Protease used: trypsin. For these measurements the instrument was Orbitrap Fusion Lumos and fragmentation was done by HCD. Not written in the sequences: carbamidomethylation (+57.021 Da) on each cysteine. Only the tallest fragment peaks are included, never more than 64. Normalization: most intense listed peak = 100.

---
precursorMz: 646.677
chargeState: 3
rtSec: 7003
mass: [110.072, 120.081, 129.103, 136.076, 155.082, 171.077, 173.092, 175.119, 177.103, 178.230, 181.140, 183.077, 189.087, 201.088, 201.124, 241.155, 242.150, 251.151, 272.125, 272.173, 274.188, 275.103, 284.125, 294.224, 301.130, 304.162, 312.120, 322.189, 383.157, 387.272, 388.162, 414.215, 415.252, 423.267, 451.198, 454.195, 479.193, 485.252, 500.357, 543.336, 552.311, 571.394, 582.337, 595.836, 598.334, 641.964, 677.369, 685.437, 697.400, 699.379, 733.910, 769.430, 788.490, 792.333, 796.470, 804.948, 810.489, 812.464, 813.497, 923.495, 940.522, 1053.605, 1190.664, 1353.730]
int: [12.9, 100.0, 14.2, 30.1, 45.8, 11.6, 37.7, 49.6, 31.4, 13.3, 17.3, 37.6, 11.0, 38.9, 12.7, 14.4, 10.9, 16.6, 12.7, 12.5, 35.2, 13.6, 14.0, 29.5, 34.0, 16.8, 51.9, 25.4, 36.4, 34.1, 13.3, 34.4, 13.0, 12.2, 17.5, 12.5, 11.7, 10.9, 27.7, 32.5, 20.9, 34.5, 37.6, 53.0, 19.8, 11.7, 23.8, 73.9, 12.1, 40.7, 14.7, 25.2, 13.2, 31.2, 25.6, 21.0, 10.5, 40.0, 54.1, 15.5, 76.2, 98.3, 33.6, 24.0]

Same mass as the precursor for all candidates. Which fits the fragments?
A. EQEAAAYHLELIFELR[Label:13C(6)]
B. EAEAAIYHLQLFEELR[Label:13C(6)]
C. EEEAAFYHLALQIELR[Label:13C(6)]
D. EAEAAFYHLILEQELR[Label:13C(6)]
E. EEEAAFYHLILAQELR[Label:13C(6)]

EAEAAIYHLQLFEELR[Label:13C(6)] (B).

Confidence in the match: very high, 99%
Assignments:
F immonium 120.081
y8 1053.605
y7 940.522
y9++ 595.836
b3-H2O 312.120
y5 699.379
y6 812.464
b2 201.088
a2 173.092
b2-H2O 183.077
b4-H2O 383.157
int IYH 414.215
int YH 301.130
y9 1190.664
Y immonium 136.076
y2 294.224
y12++ 769.430
y10 1353.730
y10++ 677.369
y13++ 804.948
y4 552.311
y1 181.140
int HL 251.151
y7-NH3 923.495
y11++ 733.910
H immonium 110.072
int AEA 272.125
b5-H2O 454.195
y3 423.267
int LQ 242.150
int AIYH 485.252